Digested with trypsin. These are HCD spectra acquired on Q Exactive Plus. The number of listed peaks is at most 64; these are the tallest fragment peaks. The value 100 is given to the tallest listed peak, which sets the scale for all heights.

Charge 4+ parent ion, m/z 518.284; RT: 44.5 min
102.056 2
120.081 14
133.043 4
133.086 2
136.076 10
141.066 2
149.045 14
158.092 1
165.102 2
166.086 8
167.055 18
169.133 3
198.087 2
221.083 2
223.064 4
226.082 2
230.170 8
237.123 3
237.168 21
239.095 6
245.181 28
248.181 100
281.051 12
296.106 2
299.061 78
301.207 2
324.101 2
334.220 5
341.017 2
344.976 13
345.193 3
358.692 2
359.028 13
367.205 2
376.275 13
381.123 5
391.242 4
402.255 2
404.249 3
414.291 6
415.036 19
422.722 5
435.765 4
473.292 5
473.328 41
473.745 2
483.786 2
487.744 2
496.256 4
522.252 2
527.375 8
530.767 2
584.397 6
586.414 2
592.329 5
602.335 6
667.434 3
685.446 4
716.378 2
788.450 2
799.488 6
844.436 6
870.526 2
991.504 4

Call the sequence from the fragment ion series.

The neutral mass is 2069.107 Da for the 4+ precursor at m/z 518.284.

In the y series, reading runs from the C-terminus and begins at water plus a proton (19.018):
y1 376.275: +357.257 = K(+229.16)
y2 473.328: +97.053 = P
y3 586.414: +113.086 = L/I
Last y ion to whole peptide (MH+): 1483.70 = an unread stretch

b series (read from the N-terminus; start 1.007, a proton):
b1 301.207: +300.200 = A with the terminal +229.16
b2 402.255: +101.048 = T
b3 473.292: +71.037 = A
b4 602.335: +129.043 = E
b5 716.378: +114.043 = N
b6 844.436: +128.058 = Q
b7 991.504: +147.068 = F

From b 991.504, y 586.414 and the neutral mass: 493.20 = an unread stretch

Partial sequence: [TMT6plex]-ATAENQF{493.20}LPK[TMT6plex]. L stands for leucine or isoleucine, which have the same mass.

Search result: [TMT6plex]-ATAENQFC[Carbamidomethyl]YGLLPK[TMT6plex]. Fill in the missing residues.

C[Carbamidomethyl]YGL accounts for the 493.20 gap (calc. 493.200).
Peptide mass: 2069.102 Da (calculated).

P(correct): 0.99
Ions assigned: y2 (473.328), y2(2+) (237.168), F immonium (120.081), y1 (376.275), Y immonium (136.076), cleaved tag (230.170), b4 (602.335), b6 (844.436), internal C[Carbamidomethyl]YG (381.123), b3 (473.292), C(cam) immonium (133.043), b7 (991.504), b5 (716.378), b2 (402.255), E immonium (102.056), b1 (301.207), y3 (586.414)